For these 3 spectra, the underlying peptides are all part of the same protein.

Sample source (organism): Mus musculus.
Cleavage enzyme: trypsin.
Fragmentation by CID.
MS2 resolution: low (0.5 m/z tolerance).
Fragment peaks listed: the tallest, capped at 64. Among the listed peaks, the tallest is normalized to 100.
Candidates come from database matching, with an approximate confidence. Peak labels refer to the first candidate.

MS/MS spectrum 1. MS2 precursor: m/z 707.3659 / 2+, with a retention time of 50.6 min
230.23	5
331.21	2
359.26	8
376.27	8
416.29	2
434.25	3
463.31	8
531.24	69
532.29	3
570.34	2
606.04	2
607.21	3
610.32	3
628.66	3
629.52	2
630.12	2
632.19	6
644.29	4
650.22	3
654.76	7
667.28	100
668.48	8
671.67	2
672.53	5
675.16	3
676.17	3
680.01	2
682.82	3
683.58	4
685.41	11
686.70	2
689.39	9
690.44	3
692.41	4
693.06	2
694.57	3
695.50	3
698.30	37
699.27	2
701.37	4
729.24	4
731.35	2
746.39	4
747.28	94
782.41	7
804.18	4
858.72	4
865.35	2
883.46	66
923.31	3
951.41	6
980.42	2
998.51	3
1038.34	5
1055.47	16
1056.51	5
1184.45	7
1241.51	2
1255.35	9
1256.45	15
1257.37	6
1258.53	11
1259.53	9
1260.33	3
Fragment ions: {"667.28": "y4", "747.28": "b5", "531.24": "b3", "883.46": "y6", "698.30": "parent-H2O(2+)", "1055.47": "y8", "359.26": "b1 or y1-NH3", "463.31": "y2", "668.48": "y4+i", "376.27": "y1", "782.41": "y5", "951.41": "b7", "632.19": "b4", "1056.51": "y8+i", "729.24": "b5-H2O", "532.29": "b3+i", "610.32": "y3", "998.51": "y7", "865.35": "y6-H2O", "980.42": "y7-H2O", "416.29": "b2", "331.21": "a1"}
Best candidate: [+229.1629]-EGDTDGFSK[+229.1629]
Match confidence: 99%

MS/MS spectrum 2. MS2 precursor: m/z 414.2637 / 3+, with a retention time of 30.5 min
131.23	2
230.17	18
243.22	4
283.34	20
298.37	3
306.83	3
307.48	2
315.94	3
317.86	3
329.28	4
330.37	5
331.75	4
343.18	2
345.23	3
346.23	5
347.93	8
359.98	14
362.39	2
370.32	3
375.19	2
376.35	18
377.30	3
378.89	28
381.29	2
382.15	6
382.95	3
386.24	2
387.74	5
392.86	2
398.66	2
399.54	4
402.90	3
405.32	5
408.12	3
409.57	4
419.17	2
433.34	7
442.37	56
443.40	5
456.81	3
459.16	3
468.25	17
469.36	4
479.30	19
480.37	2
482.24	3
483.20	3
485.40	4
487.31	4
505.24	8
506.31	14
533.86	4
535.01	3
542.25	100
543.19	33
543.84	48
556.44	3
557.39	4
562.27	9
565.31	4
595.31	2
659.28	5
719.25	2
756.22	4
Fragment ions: {"378.89": "y5(2+)", "376.35": "y1", "468.25": "b2-NH3", "359.98": "b5-H2O(2+)", "562.27": "y3", "505.24": "y2", "485.40": "b2", "329.28": "b1", "469.36": "b2-NH3+i", "377.30": "y1+i"}
Best candidate: [+229.1629]-VRPPGEK[+229.1629]
Match confidence: 99%

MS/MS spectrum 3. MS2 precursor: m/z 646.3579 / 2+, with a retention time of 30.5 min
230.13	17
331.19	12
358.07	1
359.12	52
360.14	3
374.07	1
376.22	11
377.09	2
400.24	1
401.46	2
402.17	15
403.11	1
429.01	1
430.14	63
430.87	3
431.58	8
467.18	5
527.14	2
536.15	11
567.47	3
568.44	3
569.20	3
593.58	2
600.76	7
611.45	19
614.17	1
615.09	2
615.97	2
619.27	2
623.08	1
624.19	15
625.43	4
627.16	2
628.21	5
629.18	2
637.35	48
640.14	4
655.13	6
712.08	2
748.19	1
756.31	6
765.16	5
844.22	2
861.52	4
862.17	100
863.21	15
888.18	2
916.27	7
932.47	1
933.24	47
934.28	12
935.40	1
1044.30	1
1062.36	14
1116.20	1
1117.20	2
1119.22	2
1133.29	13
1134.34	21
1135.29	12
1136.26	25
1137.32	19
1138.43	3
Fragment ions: {"862.17": "y5", "430.14": "b2", "359.12": "b1", "933.24": "y6", "863.21": "y5+i", "402.17": "a2", "331.19": "a1", "934.28": "y6+i", "536.15": "y2", "376.22": "y1", "431.58": "y5(2+)", "655.13": "b4", "756.31": "b5", "765.16": "y4", "467.18": "y6(2+)", "360.14": "b1+i", "627.16": "a4", "377.09": "y1+i", "527.14": "b3"}
Best candidate: [+229.1629]-EAPQTC[+57.0215]K[+229.1629]
Match confidence: 99%

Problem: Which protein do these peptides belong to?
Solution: Oligophrenin-1 (Ophn1, Q99J31).

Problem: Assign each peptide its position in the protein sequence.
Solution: EAPQTCK (255-261), EGDTDGFSK (719-727), VRPPGEK (728-734).

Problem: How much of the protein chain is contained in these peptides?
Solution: That is 23 of 802 residues, so 3%.